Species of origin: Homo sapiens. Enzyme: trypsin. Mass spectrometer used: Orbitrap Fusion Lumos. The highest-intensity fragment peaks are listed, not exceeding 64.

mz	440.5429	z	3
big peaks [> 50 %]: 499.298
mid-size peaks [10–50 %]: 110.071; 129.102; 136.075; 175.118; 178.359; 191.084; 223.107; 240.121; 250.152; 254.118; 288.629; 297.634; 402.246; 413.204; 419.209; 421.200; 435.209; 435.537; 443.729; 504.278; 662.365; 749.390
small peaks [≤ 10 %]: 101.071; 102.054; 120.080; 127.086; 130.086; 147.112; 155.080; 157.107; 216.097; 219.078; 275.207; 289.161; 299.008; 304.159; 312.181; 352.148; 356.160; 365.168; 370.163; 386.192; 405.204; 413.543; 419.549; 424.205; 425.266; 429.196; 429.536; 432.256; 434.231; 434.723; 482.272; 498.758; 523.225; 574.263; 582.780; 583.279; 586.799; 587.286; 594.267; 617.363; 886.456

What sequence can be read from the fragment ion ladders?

Precursor m/z 440.5429, charge 3+, neutral mass 1318.607 Da.

The y series is read from the C-terminus and starts from water plus a proton (19.018):
y1 175.118: +156.100 = R
y2 289.161: +114.043 = N
y3 402.246: +113.085 = L/I
y4 499.298: +97.052 = P
y5 662.365: +163.067 = Y
y6 749.390: +87.025 = S
y7 886.456: +137.066 = H
Between the last y ion and the whole peptide (MH+): 433.16 = a stretch that the mass alone does not identify

Together the steps give [gap 433.16]HSYPLNR, with each open stretch written as its mass. Any L could be I.

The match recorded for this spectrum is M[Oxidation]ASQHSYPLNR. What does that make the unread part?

Gap 433.16 -> M[Oxidation]ASQ (433.163)
The whole peptide comes to 1318.609 Da, against 1318.607 measured.

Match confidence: confident
Marked peaks: {"y4": 499.298, "imm H": 110.071, "y6": 749.390, "imm Y": 136.075, "y1": 175.118, "y4^2": 250.152, "y5": 662.365, "y7-17^2": 435.209, "y3": 402.246, "y7^2": 443.729, "a2": 191.084, "p-64^3": 419.209, "y2": 289.161, "b2": 219.078, "y7-18^2": 434.723, "y7": 886.456, "y4-17": 482.272, "y10^2": 586.799, "y1-18": 157.107, "imm Q": 101.071, "b2-64": 155.080, "internal-SQ": 216.097, "y8-18^2": 498.758}